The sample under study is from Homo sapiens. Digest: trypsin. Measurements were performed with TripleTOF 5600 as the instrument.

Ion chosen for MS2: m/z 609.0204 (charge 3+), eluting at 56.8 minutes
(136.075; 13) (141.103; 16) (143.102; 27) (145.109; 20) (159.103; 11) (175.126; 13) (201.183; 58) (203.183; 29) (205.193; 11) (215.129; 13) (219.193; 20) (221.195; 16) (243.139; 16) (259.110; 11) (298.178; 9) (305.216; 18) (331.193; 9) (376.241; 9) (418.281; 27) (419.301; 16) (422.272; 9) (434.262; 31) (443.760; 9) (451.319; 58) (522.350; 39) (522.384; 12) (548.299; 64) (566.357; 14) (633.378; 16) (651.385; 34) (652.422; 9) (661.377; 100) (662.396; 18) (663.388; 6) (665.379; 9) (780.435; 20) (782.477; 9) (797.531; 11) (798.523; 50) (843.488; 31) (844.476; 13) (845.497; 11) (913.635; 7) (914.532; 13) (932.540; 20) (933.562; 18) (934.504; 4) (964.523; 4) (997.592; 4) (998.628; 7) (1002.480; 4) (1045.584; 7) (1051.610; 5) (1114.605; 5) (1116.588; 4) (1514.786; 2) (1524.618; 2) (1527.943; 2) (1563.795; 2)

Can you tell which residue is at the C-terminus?
Lysine, symbol K.

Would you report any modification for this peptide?
Yes. To report: an iTRAQ 8-plex tag on the N-terminus and an iTRAQ 8-plex tag on K11.

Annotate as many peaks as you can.
451.32: y(1), 522.35: y(2), 780.44: y(4), 1051.61: y(7), 434.26: b(1), 548.30: b(2), 661.38: b(3), 932.54: b(6), 843.49: b(5)-H2O, 844.48: b(5)-NH3, 914.53: b(6)-H2O, 633.38: a(3), 305.22: intact tag

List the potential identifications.
[iTRAQ8plex]-ENLISALEEAK[iTRAQ8plex] (0.99)

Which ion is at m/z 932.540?
m/z 932.540 is due to b(6), that is, the first 6 residues (ENLISA), charge 1+.

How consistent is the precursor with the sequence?
The mass error is -3.3 ppm, as the calculated m/z is 609.0224.

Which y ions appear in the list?
y1, y2, y4 and y7.